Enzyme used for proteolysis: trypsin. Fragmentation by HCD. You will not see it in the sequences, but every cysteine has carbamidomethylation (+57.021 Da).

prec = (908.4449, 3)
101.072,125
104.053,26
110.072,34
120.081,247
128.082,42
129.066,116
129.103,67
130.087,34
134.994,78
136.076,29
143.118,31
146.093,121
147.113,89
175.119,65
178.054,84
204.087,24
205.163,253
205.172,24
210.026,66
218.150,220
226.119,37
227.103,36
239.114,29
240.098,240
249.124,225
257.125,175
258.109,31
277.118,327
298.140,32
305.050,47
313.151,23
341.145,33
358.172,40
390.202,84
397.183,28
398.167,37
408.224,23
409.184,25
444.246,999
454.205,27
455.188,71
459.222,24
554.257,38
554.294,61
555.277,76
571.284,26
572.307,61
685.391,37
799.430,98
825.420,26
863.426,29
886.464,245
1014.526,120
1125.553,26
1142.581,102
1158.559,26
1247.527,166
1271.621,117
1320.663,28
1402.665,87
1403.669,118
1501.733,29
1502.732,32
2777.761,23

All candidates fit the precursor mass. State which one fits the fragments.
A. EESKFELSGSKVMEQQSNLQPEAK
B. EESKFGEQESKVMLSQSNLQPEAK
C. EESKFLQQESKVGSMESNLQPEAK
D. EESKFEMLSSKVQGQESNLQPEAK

It is A, EESKFELSGSKVMEQQSNLQPEAK. Matches (b and y ions) = 13 for A, 9 for B, 8 for C and 8 for D.

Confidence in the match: high, 99%
Peak annotations: imm Q 101.072; imm M 104.053; imm F 120.081; y1-H2O 129.103; y1-NH3 130.087; y1 147.113; y2 218.150; QP internal 226.119; PE internal 227.103; EQ-H2O internal 240.098; FE-CO internal 249.124; QQ internal 257.125; EQ internal 258.109; FE internal 277.118; PEA internal 298.140; FEL internal 390.202; y4 444.246; y5-H2O 554.294; y5-NH3 555.277; y5 572.307; y6 685.391; y7 799.430; y8 886.464; y9 1014.526; y20++ 1125.553; y10 1142.581; y11 1271.621; y12 1402.665; y12 13C 1403.669; y13 1501.733; y13 13C 1502.732